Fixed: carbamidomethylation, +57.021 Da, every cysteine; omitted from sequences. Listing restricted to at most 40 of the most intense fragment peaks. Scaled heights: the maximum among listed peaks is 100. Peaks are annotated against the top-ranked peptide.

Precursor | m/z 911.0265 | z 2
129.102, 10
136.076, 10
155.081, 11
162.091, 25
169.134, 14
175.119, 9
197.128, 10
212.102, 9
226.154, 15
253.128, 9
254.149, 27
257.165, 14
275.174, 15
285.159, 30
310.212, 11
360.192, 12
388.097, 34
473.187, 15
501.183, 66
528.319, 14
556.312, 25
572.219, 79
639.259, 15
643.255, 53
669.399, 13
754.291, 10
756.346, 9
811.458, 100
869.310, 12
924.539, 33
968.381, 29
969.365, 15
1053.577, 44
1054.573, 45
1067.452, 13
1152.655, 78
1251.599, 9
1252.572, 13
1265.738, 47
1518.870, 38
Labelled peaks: y7 = 811.458, y10 = 1152.655, y11 = 1265.738, y9 13C = 1054.573, y9 = 1053.577, y14 = 1518.870, y8 = 924.539, b2-H2O = 285.159, internal-GPV = 254.149, a1 = 162.091, b5 = 556.312, a2 = 275.174, internal-PV-CO = 169.134, a5 = 528.319, b6 = 669.399, b3 = 360.192, internal-GP = 155.081, internal-PVI = 310.212, internal-PV = 197.128, y1 = 175.119
Match: [Acetyl]-FLGPVIVEIPHFAALR
Certainty: more likely than not, 70%
Other candidates: none

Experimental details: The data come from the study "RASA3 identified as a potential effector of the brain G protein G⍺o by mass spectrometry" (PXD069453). The sample was obtained from Mus musculus. Conditions of this sample: material: whole brain lysate immunoprecipitate; treatment: anti-Gαo IP, GTPγS; dose: 100 µM nucleotide; extract: gel plug in-gel tryptic digest. Peptides were produced with trypsin as the protease. Acquired on Q Exactive Plus with HCD.